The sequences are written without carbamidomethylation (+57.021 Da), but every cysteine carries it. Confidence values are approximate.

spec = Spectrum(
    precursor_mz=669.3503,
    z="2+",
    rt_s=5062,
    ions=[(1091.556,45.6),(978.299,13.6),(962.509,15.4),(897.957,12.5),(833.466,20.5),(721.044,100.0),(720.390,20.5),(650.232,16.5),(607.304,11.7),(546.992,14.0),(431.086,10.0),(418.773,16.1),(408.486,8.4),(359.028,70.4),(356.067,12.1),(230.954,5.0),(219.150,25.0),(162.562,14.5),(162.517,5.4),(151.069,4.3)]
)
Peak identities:
y5: 607.304
y6 +I: 720.390
y7 +I: 833.466
y8 +E: 962.509
y9 +E: 1091.556
a2: 219.150
Candidate peptides:
1. FVEEIITETTR, probability 99%
Observed mass: 1336.686 Da

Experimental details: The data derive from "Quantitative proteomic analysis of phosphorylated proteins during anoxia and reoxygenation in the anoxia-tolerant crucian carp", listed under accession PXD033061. Taxon: Carassius carassius. The sample: material: brain; extract: phosphopeptides (TiO2 enrichment). Digestion enzyme: trypsin. Instrument | Q Exactive.